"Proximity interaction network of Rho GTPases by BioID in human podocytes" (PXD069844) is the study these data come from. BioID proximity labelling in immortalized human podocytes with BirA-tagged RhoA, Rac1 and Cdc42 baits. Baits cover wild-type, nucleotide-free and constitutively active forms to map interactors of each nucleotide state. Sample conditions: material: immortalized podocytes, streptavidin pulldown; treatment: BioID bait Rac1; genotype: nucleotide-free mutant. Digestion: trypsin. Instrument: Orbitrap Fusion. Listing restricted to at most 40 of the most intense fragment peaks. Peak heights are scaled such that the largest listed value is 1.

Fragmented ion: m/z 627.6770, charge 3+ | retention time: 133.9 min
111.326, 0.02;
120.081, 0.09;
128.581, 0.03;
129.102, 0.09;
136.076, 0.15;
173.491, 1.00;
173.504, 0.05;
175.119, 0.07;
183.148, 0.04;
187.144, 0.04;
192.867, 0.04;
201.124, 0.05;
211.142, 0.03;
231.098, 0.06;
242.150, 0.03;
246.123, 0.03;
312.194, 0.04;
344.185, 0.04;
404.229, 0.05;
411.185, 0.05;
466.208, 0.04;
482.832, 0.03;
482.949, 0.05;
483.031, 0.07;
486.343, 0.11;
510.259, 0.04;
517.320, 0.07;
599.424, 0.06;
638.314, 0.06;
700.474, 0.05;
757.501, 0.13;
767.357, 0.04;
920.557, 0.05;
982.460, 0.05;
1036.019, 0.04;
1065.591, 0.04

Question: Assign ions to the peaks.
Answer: 175.119 [y1 +R] | 486.343 [y4 +VLV] | 599.424 [y5 +I] | 700.474 [y6 +T] | 757.501 [y7 +G] | 920.557 [y8 +Y] | 231.098 [b2 +TE] | 344.185 [b3 +L] | 136.076 [Y immonium]

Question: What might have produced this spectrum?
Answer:
* TELMQTLGSYGTIVLVR	99%

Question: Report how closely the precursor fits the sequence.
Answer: The m/z should be 627.6765 in theory, so the error is +0.8 ppm.